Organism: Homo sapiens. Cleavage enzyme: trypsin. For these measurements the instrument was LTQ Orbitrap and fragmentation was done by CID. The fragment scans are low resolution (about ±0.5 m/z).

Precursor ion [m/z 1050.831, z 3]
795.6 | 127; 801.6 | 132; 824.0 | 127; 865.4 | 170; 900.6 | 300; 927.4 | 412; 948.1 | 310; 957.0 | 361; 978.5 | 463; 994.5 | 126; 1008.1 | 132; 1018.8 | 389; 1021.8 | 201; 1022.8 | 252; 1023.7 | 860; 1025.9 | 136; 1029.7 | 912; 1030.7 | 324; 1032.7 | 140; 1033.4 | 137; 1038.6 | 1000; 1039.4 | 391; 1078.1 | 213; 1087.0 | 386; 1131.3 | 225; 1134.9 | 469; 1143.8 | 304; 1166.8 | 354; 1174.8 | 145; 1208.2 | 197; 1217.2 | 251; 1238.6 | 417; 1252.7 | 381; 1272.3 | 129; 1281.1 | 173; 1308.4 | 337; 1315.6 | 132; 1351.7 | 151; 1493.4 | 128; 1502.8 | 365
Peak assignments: 824.0 y15^2, 865.4 y9, 900.6 b15^2, 927.4 y25^3, 957.0 b16^2, 978.5 y10, 1008.1 y27^3, 1078.1 b18-18^2, 1087.0 b18^2, 1131.3 y20^2, 1143.8 b19^2, 1166.8 y21^2, 1208.2 b20-18^2, 1217.2 b20^2, 1238.6 y12, 1252.7 y23^2, 1272.3 b22-18^2, 1281.1 b22^2, 1315.6 b23-18^2, 1351.7 y13, 1502.8 b27^2
Match: EELFQGDAFHQSDTH(+57.02)IFIIM(+15.99)GASGDLAK (prob. 0.20); or EELFQGDAFH(+57.02)QSDTHIFIIM(+15.99)GASGDLAK (prob. 0.10); or EELFQGDAFHQSD(+57.02)THIFIIM(+15.99)GASGDLAK (prob. 0.05); or something unlisted (prob. 0.65)
The site of the modification is ambiguous.